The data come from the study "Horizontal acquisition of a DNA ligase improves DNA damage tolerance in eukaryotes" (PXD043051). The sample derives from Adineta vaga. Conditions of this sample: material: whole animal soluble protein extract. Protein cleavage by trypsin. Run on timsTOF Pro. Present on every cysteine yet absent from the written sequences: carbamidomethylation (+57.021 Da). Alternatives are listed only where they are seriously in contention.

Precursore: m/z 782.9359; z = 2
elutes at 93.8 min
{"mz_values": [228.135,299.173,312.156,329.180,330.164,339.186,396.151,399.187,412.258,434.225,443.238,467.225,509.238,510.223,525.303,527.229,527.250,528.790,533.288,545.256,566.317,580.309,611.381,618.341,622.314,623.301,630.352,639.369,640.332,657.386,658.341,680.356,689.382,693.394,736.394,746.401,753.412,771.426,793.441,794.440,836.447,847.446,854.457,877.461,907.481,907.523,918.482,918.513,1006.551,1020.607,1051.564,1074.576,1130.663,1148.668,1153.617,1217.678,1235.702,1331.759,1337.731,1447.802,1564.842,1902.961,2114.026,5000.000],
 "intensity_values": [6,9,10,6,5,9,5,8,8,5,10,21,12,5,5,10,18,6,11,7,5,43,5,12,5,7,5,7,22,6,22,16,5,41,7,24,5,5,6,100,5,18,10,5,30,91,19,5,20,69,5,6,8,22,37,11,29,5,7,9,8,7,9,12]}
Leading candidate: VQAIFVNIFGGIMR [confident, 99%]
Elemental formula: C73H117N19O17S; Calculated monoisotopic mass: 1563.8596 Da; Matched intensity: 15%; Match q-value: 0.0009; Neutral mass: 1563.857 Da; Residues the ladder does not order: V1-Q2, G10-R14
Ions assigned: b2 228.135; b3 299.173; b4 412.258; y5 533.288; y6 680.356; y7 793.441; y8 907.481; y9 1006.551; y10 1153.617; y12 1337.731